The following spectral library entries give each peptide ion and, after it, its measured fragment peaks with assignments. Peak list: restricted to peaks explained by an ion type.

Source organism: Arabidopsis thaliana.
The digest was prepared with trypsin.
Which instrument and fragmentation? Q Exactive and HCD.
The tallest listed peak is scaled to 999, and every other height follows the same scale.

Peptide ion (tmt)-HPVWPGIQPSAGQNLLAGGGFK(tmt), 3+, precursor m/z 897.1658
155.0818 189 int PG
230.1693 953 cleaved tag
367.2295 623 b1
375.2112 171 b4(2+)
376.2736 599 y1
396.2236 138 int PGIQ
441.2119 136 int PSAGQ
452.2568 161 b6(2+)
535.3522 167 a3
555.2501 121 int PSAGQN
563.3502 650 b3
637.3983 193 y4
694.4073 963 y5
695.4194 216 y5 M+1
749.4244 860 b4
765.4428 999 y6
878.5276 482 y7
903.4925 178 b6
1016.5936 284 b7
1144.6434 437 b8
Est. probability: 0.99

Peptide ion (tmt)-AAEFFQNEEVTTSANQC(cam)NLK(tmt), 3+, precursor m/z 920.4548
120.0801 577 Imm-F
183.1115 51 int VT-H2O
201.1222 82 int VT
216.0965 48 int NE-CO
226.0808 181 int NE-H2O
230.1688 344 cleaved tag
243.1077 141 int QN
244.0913 215 int NE
259.0908 88 int EE
276.1327 83 int FQ
301.2056 80 b1
355.1221 99 int NEE-H2O
372.1502 44 int QNE
372.2420 91 b2
373.1348 147 int NEE
376.2736 617 y1
473.2849 50 a3
489.3575 258 y2
501.2836 439 b3
603.3989 317 y3
620.3597 89 a4
648.3531 999 b4
746.4052 49 y4-NH3
763.4296 469 y4
767.4252 132 a5
777.4108 57 b5-H2O
795.4202 799 b5
874.4611 114 y5-NH3
891.4864 171 y5
895.4814 103 a6
923.4778 753 b6
988.4962 80 y6-NH3
1005.5297 317 y6
1037.5201 235 b7
1059.5391 51 y7-NH3
1076.5685 194 y7
1138.5602 50 a8
1146.5703 74 y8-NH3
1163.5995 222 y8
1166.5610 250 b8
1247.6218 50 y9-NH3
1264.6454 131 y9
1267.6145 64 a9
1278.5786 68 b9-NH3
1295.6040 380 b9
1348.6669 70 y10-NH3
1365.6924 165 y10
1394.6730 123 b10
Est. probability: 0.99

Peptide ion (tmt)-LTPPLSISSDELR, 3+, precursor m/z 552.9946
112.0889 85 Imm-R-NH3
158.0947 183 y1-NH3
175.1217 923 y1
230.1742 506 cleaved tag
271.1834 233 y2-NH3
288.2067 211 y2
315.2656 68 a1
343.2596 279 b1
426.2979 211 b2-H2O
444.3096 999 b2
619.3152 114 y5
689.3242 73 y6-NH3
706.3480 440 y6
819.4381 55 y7
838.5334 80 b6
906.4677 143 y8
907.4708 153 y8 M+1
Est. probability: 0.99